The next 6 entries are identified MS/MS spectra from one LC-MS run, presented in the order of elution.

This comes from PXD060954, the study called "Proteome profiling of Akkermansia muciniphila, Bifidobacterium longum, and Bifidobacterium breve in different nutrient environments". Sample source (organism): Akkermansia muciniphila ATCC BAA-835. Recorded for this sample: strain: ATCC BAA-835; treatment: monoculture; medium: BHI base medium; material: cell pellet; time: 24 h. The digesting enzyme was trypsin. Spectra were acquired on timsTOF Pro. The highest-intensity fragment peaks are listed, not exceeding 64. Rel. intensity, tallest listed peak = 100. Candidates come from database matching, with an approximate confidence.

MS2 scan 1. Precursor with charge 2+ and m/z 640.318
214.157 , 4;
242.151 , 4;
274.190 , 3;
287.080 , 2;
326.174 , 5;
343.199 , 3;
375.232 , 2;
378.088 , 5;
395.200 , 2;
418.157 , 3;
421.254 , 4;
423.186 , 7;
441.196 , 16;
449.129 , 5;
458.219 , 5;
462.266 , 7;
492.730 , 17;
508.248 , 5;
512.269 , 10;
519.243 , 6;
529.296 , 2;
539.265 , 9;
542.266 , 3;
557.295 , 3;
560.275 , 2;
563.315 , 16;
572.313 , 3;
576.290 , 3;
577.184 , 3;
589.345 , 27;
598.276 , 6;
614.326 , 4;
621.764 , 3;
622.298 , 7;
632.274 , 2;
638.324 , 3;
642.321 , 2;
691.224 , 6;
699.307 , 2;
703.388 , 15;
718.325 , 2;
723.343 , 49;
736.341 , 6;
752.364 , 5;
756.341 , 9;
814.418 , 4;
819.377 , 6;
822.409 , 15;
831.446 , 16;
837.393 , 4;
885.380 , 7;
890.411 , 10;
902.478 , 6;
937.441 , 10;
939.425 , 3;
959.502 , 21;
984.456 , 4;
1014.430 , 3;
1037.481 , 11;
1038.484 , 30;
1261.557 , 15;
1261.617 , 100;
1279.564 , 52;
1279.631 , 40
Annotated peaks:
214.157 a2
242.151 b2
274.190 y2
326.174 b3-NH3
343.199 b3
375.232 y3
441.196 b4-NH3
458.219 b4
462.266 y4
529.296 a5
557.295 b5
563.315 y5
576.290 y10²⁺
699.307 b6-H2O
723.343 y6
822.409 y7
937.441 y8
1038.484 y9
1279.631 prec
Sequence: QLTDVC[Carbamidomethyl]TSTVR (prob. 99%)
Monoisotopic mass: 1278.6238 Da
Looks chimeric with: C[Carbamidomethyl]C[Carbamidomethyl]GAQNPAFVR [z=2] - b3 378.088, y3 421.254, b4 449.129, b5 577.184, y5 589.345, b6 691.224, y6 703.388, y7 831.446, y8 902.478, y9 959.502

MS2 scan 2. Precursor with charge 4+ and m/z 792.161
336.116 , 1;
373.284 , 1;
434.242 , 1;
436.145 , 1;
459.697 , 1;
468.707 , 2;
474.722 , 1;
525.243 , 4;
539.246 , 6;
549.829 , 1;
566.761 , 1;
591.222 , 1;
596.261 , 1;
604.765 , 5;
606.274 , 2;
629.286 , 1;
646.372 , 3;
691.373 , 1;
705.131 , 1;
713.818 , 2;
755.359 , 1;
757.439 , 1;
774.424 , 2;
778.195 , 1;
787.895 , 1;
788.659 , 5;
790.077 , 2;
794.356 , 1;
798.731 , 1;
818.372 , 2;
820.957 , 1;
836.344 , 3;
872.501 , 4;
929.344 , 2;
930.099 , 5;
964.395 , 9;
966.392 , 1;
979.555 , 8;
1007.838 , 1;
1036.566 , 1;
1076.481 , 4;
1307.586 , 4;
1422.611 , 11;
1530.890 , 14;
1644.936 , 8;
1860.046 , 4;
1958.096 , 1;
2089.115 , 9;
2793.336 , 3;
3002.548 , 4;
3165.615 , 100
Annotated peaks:
336.116 b3
373.284 y3
539.246 b9²⁺
604.765 b10²⁺
646.372 y6
757.439 y14-NH3²⁺
774.424 y7
787.895 prec-NH3⁴⁺
818.372 b14²⁺
836.344 b7
872.501 y16²⁺
964.395 b8
979.555 y18²⁺
1036.566 y19-NH3²⁺
1307.586 b11
1422.611 b12
1530.890 y14
1644.936 y15
1958.096 y18
2089.115 y19
2793.336 b25
3002.548 y27
3165.615 prec
Sequence: YGDEKQDQLMVDVNPAHKPILQSADILK (prob. 90%)
Monoisotopic mass: 3164.6176 Da

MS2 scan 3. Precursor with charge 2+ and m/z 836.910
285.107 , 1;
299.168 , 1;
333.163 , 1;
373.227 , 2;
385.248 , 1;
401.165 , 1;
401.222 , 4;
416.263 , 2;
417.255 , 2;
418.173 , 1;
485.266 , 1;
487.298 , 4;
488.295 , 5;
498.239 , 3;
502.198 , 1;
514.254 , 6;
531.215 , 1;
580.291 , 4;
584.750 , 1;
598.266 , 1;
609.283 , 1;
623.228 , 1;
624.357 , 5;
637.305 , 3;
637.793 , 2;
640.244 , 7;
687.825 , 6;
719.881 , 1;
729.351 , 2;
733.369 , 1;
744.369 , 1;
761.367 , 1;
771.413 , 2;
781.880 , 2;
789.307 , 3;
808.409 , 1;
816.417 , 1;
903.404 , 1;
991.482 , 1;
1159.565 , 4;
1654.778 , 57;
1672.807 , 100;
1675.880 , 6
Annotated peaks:
299.168 b3
416.263 y4
487.298 y5
584.750 b10-H2O²⁺
624.357 y6
687.825 y12²⁺
744.369 y13²⁺
789.307 b7
1672.807 prec
Sequence: QGIEDDMLFHAAVAR (prob. 90%)
Monoisotopic mass: 1671.8039 Da

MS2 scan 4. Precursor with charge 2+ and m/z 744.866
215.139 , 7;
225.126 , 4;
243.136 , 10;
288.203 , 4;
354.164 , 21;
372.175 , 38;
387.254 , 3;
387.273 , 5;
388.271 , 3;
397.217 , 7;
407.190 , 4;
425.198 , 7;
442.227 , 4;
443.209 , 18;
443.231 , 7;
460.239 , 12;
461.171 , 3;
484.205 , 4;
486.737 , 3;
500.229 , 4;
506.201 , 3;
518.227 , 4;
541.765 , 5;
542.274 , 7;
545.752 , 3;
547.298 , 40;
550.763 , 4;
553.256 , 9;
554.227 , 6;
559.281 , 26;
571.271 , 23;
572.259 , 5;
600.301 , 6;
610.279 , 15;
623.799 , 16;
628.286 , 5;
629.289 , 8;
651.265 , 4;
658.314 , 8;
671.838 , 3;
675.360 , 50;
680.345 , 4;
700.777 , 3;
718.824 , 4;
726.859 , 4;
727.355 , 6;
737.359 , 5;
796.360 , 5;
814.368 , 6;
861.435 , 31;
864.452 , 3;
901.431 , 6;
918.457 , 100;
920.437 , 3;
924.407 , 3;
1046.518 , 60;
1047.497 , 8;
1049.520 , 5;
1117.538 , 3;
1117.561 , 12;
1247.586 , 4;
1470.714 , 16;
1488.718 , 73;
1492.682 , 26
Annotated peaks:
215.139 a2
225.126 b2-H2O
243.136 b2
288.203 y2
354.164 b3-H2O
372.175 b3
387.273 y3
425.198 b4-H2O
442.227 internal LEAQ
443.209 b4
547.298 y4
550.763 y9-NH3²⁺
553.256 b5-H2O
559.281 y9²⁺
571.271 b5
600.301 a6
610.279 b6-H2O
623.799 y10²⁺
628.286 b6
671.838 y11-NH3²⁺
675.360 y5
680.345 y11²⁺
796.360 b7-H2O
814.368 b7
861.435 y6
901.431 y7-NH3
918.457 y7
924.407 b8-H2O
1046.518 y8
1117.561 y9
1488.718 prec
Sequence: ELEAQGWQC[Carbamidomethyl]VLR (prob. 99%)
Monoisotopic mass: 1487.7191 Da

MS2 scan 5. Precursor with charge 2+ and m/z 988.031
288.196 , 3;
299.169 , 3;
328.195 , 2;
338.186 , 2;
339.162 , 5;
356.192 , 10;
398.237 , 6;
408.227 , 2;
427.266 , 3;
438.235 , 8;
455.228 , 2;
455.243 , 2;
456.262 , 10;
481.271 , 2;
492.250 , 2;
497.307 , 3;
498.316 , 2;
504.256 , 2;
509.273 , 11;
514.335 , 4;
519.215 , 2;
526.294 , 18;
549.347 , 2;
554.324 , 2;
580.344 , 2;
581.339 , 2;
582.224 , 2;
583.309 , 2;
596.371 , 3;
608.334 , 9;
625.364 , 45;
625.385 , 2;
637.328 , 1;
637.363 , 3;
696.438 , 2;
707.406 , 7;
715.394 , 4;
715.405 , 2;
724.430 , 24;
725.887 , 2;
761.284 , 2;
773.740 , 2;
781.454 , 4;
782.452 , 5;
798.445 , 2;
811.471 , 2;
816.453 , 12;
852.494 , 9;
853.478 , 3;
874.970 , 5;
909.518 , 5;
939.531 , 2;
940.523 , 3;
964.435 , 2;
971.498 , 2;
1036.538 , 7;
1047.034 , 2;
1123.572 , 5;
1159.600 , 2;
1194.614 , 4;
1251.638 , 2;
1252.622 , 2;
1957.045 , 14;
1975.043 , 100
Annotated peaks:
299.169 internal QVA
328.195 a3
338.186 b3-H2O
339.162 b3-NH3
356.192 b3
398.237 internal VQVA
438.235 b4-NH3
509.273 b5-NH3
526.294 b5
608.334 b6-NH3
625.364 b6
696.438 a7
707.406 b7-NH3
715.405 y6
724.430 b7
781.454 b8
798.445 y7-H2O
816.453 y7
852.494 b9
939.531 b10
1036.538 y9
1123.572 y10
1159.600 b12
1194.614 y11
1251.638 y12
1975.043 prec
Sequence: QVQVAVVGASGYTGQELLR (prob. 99%)
Monoisotopic mass: 1974.0534 Da

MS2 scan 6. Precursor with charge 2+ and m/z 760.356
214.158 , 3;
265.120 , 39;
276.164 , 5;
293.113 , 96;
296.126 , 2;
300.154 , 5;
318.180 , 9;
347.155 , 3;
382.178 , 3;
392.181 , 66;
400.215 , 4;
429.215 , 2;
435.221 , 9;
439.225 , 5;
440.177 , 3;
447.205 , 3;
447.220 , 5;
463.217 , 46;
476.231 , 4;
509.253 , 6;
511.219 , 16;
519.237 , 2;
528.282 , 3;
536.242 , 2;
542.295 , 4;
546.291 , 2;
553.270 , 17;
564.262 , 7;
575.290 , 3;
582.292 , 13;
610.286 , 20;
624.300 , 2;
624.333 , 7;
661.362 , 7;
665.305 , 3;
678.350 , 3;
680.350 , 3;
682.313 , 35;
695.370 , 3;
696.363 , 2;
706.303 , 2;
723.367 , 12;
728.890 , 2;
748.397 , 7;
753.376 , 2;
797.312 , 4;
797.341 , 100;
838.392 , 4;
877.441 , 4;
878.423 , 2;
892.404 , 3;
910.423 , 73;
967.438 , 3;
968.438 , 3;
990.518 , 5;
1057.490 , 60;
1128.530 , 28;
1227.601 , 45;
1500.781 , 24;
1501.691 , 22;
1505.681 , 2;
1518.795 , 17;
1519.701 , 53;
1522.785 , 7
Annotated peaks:
265.120 a2
276.164 y2
293.113 b2
300.154 internal EVA
318.180 internal VAF
392.181 b3
435.221 a4
439.225 y3
447.205 y7-NH3²⁺
447.220 internal EVAF
463.217 b4
536.242 y4-NH3
553.270 y4
582.292 a5
610.286 b5
682.313 y5
695.370 a6
723.367 b6
797.341 y6
838.392 b7
892.404 y7-H2O
910.423 y7
967.438 b8
968.438 b8 M+1
1057.490 y8
1128.530 y9
1227.601 y10
1519.701 prec
Sequence: YEVAFLDENYTR (prob. 99%)
Monoisotopic mass: 1518.6991 Da
Looks chimeric with: QLASQLESPEFLR [z=2] - b4 400.215, y5 661.362, y6 748.397, y7 877.441, y8 990.518